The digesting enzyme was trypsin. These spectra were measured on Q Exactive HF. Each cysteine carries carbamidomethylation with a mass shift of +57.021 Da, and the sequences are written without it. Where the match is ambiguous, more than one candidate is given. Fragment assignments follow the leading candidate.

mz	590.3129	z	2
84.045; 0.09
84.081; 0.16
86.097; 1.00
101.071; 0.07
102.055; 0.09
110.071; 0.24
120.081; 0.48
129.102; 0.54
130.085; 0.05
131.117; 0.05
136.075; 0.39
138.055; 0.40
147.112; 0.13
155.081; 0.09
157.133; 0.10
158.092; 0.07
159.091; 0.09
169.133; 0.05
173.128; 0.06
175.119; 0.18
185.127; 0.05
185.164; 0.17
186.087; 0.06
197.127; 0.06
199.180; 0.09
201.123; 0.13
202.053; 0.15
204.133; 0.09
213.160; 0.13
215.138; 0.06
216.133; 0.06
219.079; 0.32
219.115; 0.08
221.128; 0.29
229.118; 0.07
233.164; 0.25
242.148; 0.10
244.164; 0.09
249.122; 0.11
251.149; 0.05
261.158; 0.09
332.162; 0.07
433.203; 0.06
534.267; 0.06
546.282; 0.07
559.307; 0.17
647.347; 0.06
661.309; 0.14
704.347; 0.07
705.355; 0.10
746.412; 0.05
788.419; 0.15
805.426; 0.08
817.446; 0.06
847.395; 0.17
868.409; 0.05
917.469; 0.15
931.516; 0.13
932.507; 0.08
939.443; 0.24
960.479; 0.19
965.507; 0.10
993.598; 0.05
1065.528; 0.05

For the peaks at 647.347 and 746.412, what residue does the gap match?
The spacing comes out at 99.065. That corresponds to valine (V), residue mass 99.068.

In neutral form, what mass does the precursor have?
1178.611 Da, the result of (m/z minus 1.00728) times 2.

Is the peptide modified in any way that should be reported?
No modifications to list.

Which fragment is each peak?
147.112 y(1); 534.267 y(4); 647.347 y(5); 746.412 y(6); 817.446 y(7); 931.516 y(8); 249.122 b(2); 129.102 y(1)-H2O; 130.085 y(1)-NH3; 221.128 a(2); 84.081 imm. K-NH3; 86.097 imm. L/I; 120.081 imm. F

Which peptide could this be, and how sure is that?
TFNAVINLCK
Chance of being right: 0.99